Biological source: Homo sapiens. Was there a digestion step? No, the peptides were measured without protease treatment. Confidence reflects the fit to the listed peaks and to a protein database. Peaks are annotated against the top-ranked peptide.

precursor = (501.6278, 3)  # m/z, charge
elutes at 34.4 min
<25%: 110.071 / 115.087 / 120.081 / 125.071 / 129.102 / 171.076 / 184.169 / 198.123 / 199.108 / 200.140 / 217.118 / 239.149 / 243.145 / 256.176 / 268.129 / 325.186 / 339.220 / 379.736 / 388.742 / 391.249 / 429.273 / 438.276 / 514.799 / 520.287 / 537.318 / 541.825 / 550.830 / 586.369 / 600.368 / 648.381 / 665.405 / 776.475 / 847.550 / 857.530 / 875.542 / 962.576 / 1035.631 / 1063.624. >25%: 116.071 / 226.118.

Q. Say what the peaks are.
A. 116.071 = y1; 217.118 = y2; 256.176 = b2; 520.287 = b4; 648.381 = b5; 776.475 = b6; 388.742 = b6++; 875.542 = b7; 438.276 = b7++; 550.830 = b9++; 600.368 = b10++; 199.108 = y2-H2O; 239.149 = b2-NH3; 120.081 = b2-NH3++; 379.736 = b6-H2O++; 857.530 = b7-H2O; 429.273 = b7-H2O++; 541.825 = b9-H2O++; 391.249 = a3; 847.550 = a7; 198.123 = PQ-CO internal; 226.118 = PQ internal; 325.186 = VPQ internal

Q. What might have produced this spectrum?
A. VRYTKKVPQVSTP
Confidence: very high